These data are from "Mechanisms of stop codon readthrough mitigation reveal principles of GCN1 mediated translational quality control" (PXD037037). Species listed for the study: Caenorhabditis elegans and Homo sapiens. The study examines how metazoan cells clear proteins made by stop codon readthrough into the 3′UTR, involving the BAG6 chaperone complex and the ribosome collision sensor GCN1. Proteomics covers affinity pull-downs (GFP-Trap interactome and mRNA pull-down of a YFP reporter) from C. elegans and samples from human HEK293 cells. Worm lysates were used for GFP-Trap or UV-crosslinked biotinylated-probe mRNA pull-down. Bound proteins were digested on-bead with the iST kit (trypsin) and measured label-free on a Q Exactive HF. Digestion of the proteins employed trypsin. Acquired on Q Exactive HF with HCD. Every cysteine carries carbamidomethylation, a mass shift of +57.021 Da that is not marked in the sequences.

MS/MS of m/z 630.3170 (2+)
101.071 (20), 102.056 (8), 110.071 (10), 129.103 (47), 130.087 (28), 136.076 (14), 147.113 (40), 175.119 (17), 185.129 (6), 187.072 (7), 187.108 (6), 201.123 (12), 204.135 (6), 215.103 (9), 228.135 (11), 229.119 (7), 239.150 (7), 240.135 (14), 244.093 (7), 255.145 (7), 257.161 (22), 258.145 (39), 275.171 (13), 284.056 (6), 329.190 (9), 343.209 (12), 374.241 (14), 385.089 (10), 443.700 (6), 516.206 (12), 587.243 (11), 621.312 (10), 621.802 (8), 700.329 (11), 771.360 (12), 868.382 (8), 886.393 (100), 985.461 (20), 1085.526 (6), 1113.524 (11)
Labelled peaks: 101.071 = imm(Q); 102.056 = a1; 129.103 = y1-H2O; 130.087 = y1-NH3; 147.113 = y1; 185.129 = internal AL; 187.072 = internal DA; 187.108 = internal DV-CO; 215.103 = internal DV; 228.135 = internal VQ; 257.161 = y2-H2O; 258.145 = y2-NH3; 275.171 = y2; 374.241 = y3; 443.700 = b8++; 516.206 = b4; 587.243 = b5; 621.312 = precursor-H2O++; 621.802 = precursor-NH3++; 700.329 = b6; 771.360 = b7; 868.382 = b8-H2O; 886.393 = b8; 985.461 = b9; 1085.526 = a10; 1113.524 = b10
Candidate: ERDDALADVQK
Confidence in the match: confident
Other candidates: none close
PTMs: none
Elemental formula: C51H86N16O21
Theoretical neutral mass: 1258.6153 Da
Error: +3.3 ppm
Share of listed intensity explained: 78%
Bond coverage: 7 of 10
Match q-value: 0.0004
Organism: Caenorhabditis elegans
Residues the ladder does not order: E1-D4